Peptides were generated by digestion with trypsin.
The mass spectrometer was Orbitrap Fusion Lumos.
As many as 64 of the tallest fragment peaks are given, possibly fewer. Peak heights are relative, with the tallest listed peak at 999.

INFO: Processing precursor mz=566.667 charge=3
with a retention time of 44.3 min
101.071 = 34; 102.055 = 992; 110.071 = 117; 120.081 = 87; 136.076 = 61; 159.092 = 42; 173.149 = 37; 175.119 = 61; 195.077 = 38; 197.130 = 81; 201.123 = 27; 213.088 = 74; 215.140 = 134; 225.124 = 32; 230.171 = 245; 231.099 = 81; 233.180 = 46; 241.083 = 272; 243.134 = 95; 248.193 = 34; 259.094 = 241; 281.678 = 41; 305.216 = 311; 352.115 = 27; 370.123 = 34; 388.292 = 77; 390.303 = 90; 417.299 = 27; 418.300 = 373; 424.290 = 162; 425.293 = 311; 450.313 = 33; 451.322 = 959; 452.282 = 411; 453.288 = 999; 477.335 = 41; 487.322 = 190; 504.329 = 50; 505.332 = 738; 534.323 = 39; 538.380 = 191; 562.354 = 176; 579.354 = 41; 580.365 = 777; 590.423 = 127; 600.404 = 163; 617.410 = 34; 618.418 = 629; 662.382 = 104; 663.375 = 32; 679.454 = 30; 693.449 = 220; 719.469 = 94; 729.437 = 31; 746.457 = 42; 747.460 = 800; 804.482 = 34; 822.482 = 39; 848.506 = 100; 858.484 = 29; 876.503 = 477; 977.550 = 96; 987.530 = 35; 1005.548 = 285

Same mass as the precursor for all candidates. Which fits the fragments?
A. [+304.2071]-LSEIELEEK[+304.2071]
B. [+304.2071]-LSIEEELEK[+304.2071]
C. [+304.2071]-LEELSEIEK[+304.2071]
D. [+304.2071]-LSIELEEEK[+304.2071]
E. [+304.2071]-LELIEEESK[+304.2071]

[+304.2071]-LSIEEELEK[+304.2071] (B).

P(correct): 0.99
Matched peaks:
m/z 102.055: immonium E
m/z 201.123: int SI
m/z 215.140: int IE-CO
m/z 225.124: int IE-H2O
m/z 231.099: int EE-CO
m/z 241.083: int EE-H2O
m/z 243.134: int IE
m/z 259.094: int EE
m/z 281.678: y2-H2O++
m/z 305.216: intact tag
m/z 390.303: a1
m/z 418.300: b1
m/z 451.322: y1
m/z 477.335: a2
m/z 487.322: b2-H2O
m/z 505.332: b2
m/z 562.354: y2-H2O
m/z 580.365: y2
m/z 590.423: a3
m/z 600.404: b3-H2O
m/z 618.418: b3
m/z 693.449: y3
m/z 719.469: a4
m/z 747.460: b4
m/z 804.482: y4-H2O
m/z 848.506: a5
m/z 876.503: b5
m/z 977.550: a6
m/z 987.530: b6-H2O
m/z 1005.548: b6